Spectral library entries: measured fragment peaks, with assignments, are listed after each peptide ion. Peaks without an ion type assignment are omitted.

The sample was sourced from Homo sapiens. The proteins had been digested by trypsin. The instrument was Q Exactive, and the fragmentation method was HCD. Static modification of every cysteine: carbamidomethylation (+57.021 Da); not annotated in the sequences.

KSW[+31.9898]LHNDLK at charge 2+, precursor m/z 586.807
101.108  0.05 (a1+)
110.071  0.12 (Imm-H)
129.102  1.00 (y1-H2O+)
130.086  0.26 (y1-NH3+)
147.113  0.52 (y1+)
242.186  0.07 (y2-H2O+)
260.197  0.41 (y2+)
367.136  0.06 (internal HND)
448.699  0.12 (b7-NH3++)
457.211  0.32 (b7++)
471.255  0.16 (y4-H2O+)
489.266  0.11 (y4+)
577.795  0.06 (p-H2O++)
578.294  0.14 (p-NH3++)
626.324  0.13 (y5+)
684.346  0.09 (b5+)
739.410  0.06 (y6+)
896.392  0.09 (b7-NH3+)
913.414  0.32 (b7+)
940.450  0.08 (y7-NH3+)
957.478  0.06 (y7+)
1026.494  0.16 (b8+)
1044.507  0.31 (y8+)
Assignment confidence: fairly confident, 90%

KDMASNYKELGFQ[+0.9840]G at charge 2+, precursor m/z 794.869
101.108  0.18 (a1+)
102.055  0.17 (Imm-E)
120.081  0.91 (Imm-F)
136.076  0.20 (Imm-Y)
177.102  0.43 (internal GF-CO)
187.071  1.00 (y2-H2O+)
205.082  0.39 (y2+)
205.097  0.34 (internal GF)
226.118  0.43 (b2-H2O+)
227.103  0.17 (b2-NH3+)
244.129  0.64 (b2+)
249.123  0.21 (internal FQ[+0.9840]-CO)
277.118  0.45 (internal FQ[+0.9840])
334.139  0.25 (y3-H2O+)
352.149  0.20 (y3+)
357.158  0.18 (b3-H2O+)
375.169  0.35 (b3+)
446.206  0.43 (b4+)
447.224  0.25 (internal ELGF)
522.254  0.17 (y5+)
525.239  0.16 (b9-H2O++)
533.237  0.21 (b5+)
590.787  0.20 (b10++)
630.253  0.20 (b6-NH3+)
647.279  0.22 (b6+)
692.829  0.24 (b12++)
757.350  0.36 (b13++)
779.392  0.47 (y7+)
782.349  0.17 (a7+)
785.861  0.30 (p-H2O++)
810.342  0.65 (b7+)
938.437  0.44 (b8+)
942.456  0.24 (y8+)
1049.469  0.52 (b9-H2O+)
1056.498  0.23 (y9+)
1067.475  0.34 (b9+)
1143.530  0.43 (y10+)
1180.566  0.51 (b10+)
1214.565  0.35 (y11+)
1237.584  0.36 (b11+)
1345.607  0.20 (y12+)
1384.662  0.21 (b12+)
1460.635  0.33 (y13+)
Assignment confidence: confident, 99%